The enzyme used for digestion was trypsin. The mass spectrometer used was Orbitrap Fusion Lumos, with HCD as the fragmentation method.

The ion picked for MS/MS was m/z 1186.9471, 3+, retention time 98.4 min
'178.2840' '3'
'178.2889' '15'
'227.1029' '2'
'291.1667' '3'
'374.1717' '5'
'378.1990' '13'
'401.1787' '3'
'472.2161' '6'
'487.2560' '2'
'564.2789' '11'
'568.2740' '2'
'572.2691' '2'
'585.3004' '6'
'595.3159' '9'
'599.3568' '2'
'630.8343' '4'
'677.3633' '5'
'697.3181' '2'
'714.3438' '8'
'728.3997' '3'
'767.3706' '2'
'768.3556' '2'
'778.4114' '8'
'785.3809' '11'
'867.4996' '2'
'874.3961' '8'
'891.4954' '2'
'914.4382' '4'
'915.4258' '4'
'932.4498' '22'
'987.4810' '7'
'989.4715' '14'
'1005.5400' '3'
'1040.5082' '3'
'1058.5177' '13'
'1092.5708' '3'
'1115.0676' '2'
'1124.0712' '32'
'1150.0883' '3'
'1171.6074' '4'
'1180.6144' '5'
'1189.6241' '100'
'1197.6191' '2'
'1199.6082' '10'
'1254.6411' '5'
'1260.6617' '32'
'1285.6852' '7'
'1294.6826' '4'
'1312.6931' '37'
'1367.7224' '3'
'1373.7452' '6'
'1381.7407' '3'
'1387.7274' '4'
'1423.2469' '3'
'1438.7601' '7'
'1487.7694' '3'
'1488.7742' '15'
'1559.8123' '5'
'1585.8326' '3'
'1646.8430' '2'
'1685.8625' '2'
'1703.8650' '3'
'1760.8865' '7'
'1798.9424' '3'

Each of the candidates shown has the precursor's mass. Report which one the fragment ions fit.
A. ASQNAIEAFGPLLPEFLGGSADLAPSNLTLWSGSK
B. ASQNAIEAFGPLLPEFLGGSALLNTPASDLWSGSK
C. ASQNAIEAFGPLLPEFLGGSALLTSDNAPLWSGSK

ASQNAIEAFGPLLPEFLGGSADLAPSNLTLWSGSK, labeled A. Matched b and y ions stand at 35 for A, 26 for B and 26 for C.

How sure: 99%
Peak labels:
int(PE)	227.1029
y3	291.1667
int(PEF)	374.1717
y4	378.1990
b4	401.1787
b5	472.2161
int(LPEF)	487.2560
y5	564.2789
b6-17	568.2740
b6	585.3004
y11^2	595.3159
y12^2	630.8343
y6	677.3633
b7-17	697.3181
b7	714.3438
b8-18	767.3706
b8-17	768.3556
y7	778.4114
b8	785.3809
y8	891.4954
b9-18	914.4382
b9-17	915.4258
b9	932.4498
b10	989.4715
y9	1005.5400
y10	1092.5708
y22-18^2	1115.0676
y22^2	1124.0712
y11-18	1171.6074
y23^2	1180.6144
y11	1189.6241
b12	1199.6082
y12	1260.6617
y25^2	1285.6852
b13-18	1294.6826
b13	1312.6931
y13	1373.7452
y27^2	1387.7274
y28^2	1423.2469
y29^2	1487.7694
y14	1488.7742
y15	1559.8123
y16	1646.8430
b16	1685.8625
y17	1703.8650
y18	1760.8865
b17	1798.9424